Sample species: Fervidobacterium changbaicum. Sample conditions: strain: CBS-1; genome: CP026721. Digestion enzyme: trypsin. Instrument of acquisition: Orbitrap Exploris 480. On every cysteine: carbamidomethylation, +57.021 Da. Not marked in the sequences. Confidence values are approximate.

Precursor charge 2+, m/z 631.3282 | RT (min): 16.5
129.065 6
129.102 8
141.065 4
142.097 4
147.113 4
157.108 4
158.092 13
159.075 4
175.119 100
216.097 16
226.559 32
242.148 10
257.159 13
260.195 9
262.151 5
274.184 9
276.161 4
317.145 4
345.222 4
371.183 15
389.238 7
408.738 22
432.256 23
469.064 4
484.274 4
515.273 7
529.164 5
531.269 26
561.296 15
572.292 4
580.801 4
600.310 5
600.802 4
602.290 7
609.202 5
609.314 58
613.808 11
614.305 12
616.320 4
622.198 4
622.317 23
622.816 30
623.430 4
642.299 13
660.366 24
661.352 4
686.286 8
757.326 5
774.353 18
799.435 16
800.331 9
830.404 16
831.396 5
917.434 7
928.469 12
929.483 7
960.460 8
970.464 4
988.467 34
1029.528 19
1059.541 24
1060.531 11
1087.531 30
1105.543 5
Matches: {"TNTERVESAVR": "high, 99%"}
Elemental formula: C50H88N18O20 | Calculated monoisotopic mass: 1260.6422 Da | Precursor error: -0.3 ppm | Intensity explained: 59% | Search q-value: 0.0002 | Protein: 4Fe-4S dicluster domain-containing protein (CBS1_09600, A0ABX5QU33) | Residues: 74-84 | Species: Fervidobacterium changbaicum | Neutral mass: 1260.642 Da | Residues the ladder does not order: none
Interpreted peaks:
- y1, 175.119
- b9, 988.467
- b10, 1087.531
- prec-NH3 2+, 622.816
- y6, 660.366
- a10, 1059.541
- y4, 432.256
- prec-H2O 2+, 622.317
- y7 2+, 408.738
- y9-NH3, 1029.528
- b2, 216.097
- y7-NH3, 799.435
- b7, 830.404
- y5, 561.296
- y2-NH3, 257.159
- y1-NH3, 158.092
- y8-NH3, 928.469
- y2, 274.184
- b5, 602.290
- b8, 917.434
- y9-NH3 2+, 515.273
- b3, 317.145
- internal-SA, 159.075
- internal-SA-H2O, 141.065
- y3, 345.222
- y1-H2O, 157.108
- y10 2+, 580.801
- y10-NH3 2+, 572.292
- b9-H2O, 970.464